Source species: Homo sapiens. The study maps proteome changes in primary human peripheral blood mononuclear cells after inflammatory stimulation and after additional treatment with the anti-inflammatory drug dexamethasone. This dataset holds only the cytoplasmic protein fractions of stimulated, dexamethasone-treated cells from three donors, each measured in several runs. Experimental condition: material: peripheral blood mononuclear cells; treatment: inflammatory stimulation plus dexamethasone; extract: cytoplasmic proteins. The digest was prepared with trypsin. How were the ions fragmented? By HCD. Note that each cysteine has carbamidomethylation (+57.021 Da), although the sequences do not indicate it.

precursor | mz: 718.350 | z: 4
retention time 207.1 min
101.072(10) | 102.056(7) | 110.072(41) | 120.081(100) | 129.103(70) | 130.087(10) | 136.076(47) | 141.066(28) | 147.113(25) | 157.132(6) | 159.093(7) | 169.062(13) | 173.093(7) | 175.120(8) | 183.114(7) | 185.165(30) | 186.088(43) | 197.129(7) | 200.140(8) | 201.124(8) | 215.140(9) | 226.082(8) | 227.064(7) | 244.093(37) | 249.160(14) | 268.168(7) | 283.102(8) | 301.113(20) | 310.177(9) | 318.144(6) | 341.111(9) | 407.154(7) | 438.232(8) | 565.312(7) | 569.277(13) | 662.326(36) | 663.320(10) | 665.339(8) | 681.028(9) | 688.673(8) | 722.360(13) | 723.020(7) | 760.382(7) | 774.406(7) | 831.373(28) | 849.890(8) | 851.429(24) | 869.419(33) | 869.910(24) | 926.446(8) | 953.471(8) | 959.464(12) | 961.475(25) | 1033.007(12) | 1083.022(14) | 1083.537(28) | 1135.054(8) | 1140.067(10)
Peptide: ANDQYLTAAALHNLDEAVKFDMGAYK isolated at M+1
Match probability: 50%
Other possibilities: ANDQYLTAAALHN[Deamidated]LDEAVKFDMGAYK (confidence 40%)
Protein: Interleukin-1 alpha (IL1A, P01583); Taxon: Homo sapiens
Marked peaks (top candidate):
Q immonium: 101.072
E immonium: 102.056
H immonium: 110.072
F immonium: 120.081
y(1)-H2O: 129.103
y(1)-NH3: 130.087
Y immonium: 136.076
y(1): 147.113
b(2)-NH3: 169.062
TA internal: 173.093
b(2): 186.088
LT-H2O internal: 197.129
LT internal: 215.140
DQ internal: 244.093
b(3)-H2O: 283.102
b(3): 301.113
y(2): 310.177
DQY internal: 407.154
y(4): 438.232
y(5): 569.277
y(19)^3: 688.673
y(20)^3: 722.360
y(7): 831.373
y(15)^2: 869.419
y(8): 959.464
y(17)^2: 961.475
y(20)^2: 1083.022